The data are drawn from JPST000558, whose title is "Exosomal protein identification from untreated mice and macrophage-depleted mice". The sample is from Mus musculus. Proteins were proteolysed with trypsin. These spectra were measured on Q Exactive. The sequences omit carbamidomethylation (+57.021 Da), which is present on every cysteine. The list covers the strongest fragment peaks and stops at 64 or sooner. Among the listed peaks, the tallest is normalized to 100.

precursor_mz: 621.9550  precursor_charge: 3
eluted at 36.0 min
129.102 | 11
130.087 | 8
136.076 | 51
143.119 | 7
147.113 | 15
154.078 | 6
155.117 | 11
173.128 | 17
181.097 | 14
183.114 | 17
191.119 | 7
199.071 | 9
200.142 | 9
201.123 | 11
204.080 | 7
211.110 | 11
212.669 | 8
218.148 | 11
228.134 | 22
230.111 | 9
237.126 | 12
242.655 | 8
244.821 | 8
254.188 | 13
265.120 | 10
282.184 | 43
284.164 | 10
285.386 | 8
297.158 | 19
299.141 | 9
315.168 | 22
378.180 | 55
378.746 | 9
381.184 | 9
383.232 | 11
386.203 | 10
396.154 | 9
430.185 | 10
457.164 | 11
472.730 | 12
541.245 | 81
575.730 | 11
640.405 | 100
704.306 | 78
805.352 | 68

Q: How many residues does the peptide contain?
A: Length: 16 residues.

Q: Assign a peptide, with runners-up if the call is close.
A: LNSLQTDDTATYYCAK 99%

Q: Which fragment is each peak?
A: 129.10 [y1-H2O]; 130.09 [y1-NH3]; 136.08 [Y immonium]; 147.11 [y1]; 200.14 [a2]; 201.12 [y2-NH3]; 211.11 [b2-NH3]; 218.15 [y2]; 228.13 [b2]; 230.11 [QT internal]; 265.12 [TY internal]; 297.16 [b3-H2O]; 315.17 [b3]; 378.18 [y3]; 430.19 [y7-NH3²⁺]; 541.25 [y4]; 704.31 [y5]; 805.35 [y6]

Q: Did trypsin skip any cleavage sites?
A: No.

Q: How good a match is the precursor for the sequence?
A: Calculated m/z 621.9525 implies an error of +4.0 ppm.

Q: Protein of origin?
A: IgM heavy chain VDJ region (X5J4Q7), residues 74 to 89 (shared; other genes: 13).

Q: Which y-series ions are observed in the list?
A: y1, y2, y3, y4, y5 and y6.